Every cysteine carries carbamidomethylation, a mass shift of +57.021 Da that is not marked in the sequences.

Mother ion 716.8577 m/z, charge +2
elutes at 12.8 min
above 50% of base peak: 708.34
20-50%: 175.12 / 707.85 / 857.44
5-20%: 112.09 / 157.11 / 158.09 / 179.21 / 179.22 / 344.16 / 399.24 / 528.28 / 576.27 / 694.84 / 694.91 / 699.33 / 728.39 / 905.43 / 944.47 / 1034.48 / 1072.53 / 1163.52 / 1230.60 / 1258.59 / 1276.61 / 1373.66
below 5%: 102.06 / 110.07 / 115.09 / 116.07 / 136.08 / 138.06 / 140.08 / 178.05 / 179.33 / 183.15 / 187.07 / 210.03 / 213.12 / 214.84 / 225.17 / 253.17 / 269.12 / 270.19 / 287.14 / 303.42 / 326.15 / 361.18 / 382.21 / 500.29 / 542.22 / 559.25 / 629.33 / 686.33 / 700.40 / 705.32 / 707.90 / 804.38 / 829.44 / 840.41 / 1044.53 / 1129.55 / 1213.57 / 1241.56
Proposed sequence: RLEETVESQGER
Certainty: 99%
Modified residues: none | Calculated monoisotopic mass: 1431.6954 Da | Error: +3.8 ppm | Intensity explained: 78% | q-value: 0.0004 | Source protein: Lipopolysaccharide assembly protein A domain-containing protein (NITINOP_0661, A0A0S4KTD4) | Taxon: Candidatus Nitrospira
Labelled peaks: 175.12 -> y1 | 361.18 -> y3 | 576.27 -> y5 | 705.32 -> y6 | 804.38 -> y7 | 905.43 -> y8 | 1034.48 -> y9 | 1163.52 -> y10 | 1276.61 -> y11 | 270.19 -> b2 | 399.24 -> b3 | 528.28 -> b4 | 629.33 -> b5 | 728.39 -> b6 | 857.44 -> b7 | 944.47 -> b8 | 1072.53 -> b9 | 1129.55 -> b10 | 1258.59 -> b11 | 157.11 -> y1-H2O | 158.09 -> y1-NH3 | 287.14 -> y2-NH3 | 344.16 -> y3-NH3 | 559.25 -> y5-NH3 | 253.17 -> b2-NH3 | 382.21 -> b3-NH3 | 840.41 -> b7-NH3 | 1241.56 -> b11-NH3 | 500.29 -> a4 | 700.40 -> a6 | 829.44 -> a7 | 1044.53 -> a9 | 1230.60 -> a11 | 707.85 -> precursor-H2O^2+ | 708.34 -> precursor-NH3^2+ | 187.07 -> int. GE | 102.06 -> imm. E | 112.09 -> imm. R-NH3

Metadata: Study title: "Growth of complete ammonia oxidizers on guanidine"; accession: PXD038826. Sample species: Candidatus Nitrospira inopinata. Protein digestion was performed with trypsin. Fragmentation was carried out by HCD, with Q Exactive HF as the instrument.